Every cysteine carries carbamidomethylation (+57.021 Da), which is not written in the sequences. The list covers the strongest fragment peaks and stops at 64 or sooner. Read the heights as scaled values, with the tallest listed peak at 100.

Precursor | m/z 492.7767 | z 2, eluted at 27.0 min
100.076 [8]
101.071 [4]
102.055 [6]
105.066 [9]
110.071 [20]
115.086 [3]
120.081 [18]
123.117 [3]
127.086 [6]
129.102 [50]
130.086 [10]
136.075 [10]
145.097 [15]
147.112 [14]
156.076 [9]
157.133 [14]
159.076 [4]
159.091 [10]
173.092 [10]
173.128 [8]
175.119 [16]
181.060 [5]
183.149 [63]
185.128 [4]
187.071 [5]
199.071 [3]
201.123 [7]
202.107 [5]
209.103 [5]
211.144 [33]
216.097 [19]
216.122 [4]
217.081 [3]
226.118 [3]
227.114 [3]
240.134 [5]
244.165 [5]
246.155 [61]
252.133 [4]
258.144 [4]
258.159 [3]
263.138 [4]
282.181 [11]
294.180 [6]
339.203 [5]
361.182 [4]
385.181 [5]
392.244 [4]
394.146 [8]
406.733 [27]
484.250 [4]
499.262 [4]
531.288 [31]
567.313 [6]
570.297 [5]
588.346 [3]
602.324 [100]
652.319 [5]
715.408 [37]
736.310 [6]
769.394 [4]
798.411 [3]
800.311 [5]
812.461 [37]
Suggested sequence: ATPLAGIDAR
Conf.: 0.99
Modified residues: none
Chemical formula: C42H73N13O14
Monoisotopic mass: 983.5400 Da
Precursor mass error: -1.2 ppm
Share of listed intensity explained: 59%
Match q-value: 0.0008
Specificity: one end was not made by the enzyme
Peak annotations: 175.12 (y1), 246.16 (y2), 361.18 (y3), 531.29 (y5), 602.32 (y6), 715.41 (y7), 812.46 (y8), 406.73 (y8²⁺), 173.09 (b2), 252.13 (b3-H2O), 145.10 (a2), 157.13 (int LA-CO), 159.08 (int DA-CO), 183.15 (int PL-CO), 185.13 (int LA), 187.07 (int DA), 211.14 (int PL), 282.18 (int PLA), 339.20 (int PLAG), 567.31 (int PLAGID)

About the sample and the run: For digestion, trypsin was used. Instrument: Q Exactive HF-X.